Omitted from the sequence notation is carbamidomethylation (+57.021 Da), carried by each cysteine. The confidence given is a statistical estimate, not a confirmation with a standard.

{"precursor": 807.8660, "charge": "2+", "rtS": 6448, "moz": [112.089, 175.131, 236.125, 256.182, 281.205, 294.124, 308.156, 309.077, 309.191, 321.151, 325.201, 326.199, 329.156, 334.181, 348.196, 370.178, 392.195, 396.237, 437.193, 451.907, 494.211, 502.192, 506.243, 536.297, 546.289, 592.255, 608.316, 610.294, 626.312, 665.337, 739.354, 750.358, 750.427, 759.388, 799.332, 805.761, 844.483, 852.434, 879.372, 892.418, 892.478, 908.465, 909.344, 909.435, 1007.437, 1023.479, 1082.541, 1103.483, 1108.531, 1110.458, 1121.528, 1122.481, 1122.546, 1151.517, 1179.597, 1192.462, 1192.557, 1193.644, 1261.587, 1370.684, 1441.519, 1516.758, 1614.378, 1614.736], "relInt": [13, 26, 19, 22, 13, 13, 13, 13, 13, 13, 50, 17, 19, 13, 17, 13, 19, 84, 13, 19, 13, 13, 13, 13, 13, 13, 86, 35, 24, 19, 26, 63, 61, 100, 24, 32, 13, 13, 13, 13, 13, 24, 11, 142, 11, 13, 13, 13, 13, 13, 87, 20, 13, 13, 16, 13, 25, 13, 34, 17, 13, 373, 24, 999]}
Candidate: RVS[Phospho]APDGIESNAYR (99%)
Bonds covered: 6 of 13 | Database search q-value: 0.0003
Peak identities: 256.182 (b2), 321.151 (y2-NH3), 325.201 (b3-H3PO4), 392.195 (y3-NH3), 396.237 (b4-H3PO4), 494.211 (b4), 506.243 (y4-NH3), 608.316 (b6-H3PO4), 610.294 (y5), 665.337 (b7-H3PO4), 852.434 (y7), 892.418 (y8-NH3), 909.435 (y8), 1007.437 (y9-NH3), 1108.531 (b11-H3PO4), 1121.528 (y10), 1179.597 (b12-H3PO4), 1192.557 (y11), 1261.587 (y12-H3PO4), 1614.736 (parent)

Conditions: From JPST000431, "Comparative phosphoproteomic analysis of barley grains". The proteins underwent trypsin digestion. Instrument | TripleTOF 5600.